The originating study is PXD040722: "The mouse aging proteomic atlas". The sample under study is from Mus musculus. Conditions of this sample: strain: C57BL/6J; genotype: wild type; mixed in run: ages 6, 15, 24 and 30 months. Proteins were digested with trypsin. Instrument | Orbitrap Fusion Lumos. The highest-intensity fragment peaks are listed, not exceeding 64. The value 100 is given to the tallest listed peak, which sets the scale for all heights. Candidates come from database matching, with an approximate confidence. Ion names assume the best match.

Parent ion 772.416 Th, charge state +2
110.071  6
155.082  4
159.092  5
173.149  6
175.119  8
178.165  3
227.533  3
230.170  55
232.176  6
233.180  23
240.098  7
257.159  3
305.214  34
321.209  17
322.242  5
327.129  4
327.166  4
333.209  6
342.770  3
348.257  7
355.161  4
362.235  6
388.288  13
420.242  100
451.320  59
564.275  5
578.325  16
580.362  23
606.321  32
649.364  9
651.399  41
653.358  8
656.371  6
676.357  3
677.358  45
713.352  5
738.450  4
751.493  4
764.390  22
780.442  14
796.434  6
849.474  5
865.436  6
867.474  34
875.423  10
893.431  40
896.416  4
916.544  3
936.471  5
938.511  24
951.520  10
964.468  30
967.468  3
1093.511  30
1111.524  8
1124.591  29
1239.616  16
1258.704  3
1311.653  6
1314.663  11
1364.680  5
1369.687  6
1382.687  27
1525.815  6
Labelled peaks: 451.32 [y1 +K[TMTpro]]; 580.36 [y2 +E]; 651.40 [y3 +A]; 780.44 [y4 +E]; 867.47 [y5 +S]; 938.51 [y6 +A]; 1124.59 [y7 +W]; 420.24 [b1 +[TMTpro]-D]; 606.32 [b2 +W]; 677.36 [b3 +A]; 764.39 [b4 +S]; 893.43 [b5 +E]; 964.47 [b6 +A]; 1093.51 [b7 +E]; 875.42 [b5-H2O]; 578.33 [a2]; 649.36 [a3]; 865.44 [a5]; 936.47 [a6]; 159.09 [W immonium]; 305.21 [whole tag]
Potential peptides:
1) [TMTpro]-DWASEAEK[TMTpro] (99%)
PTMs: a TMTpro tag on the N-terminus and a TMTpro tag on K8
Calculated monoisotopic mass: 1542.8175 Da
Bond coverage: 7 of 7
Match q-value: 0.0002
From protein: Cingulin (Cgn, P59242)
Residues: 884-891
Protein's organism: Mus musculus
Precursor neutral mass: 1542.817 Da
Order not fixed by the main ion series: none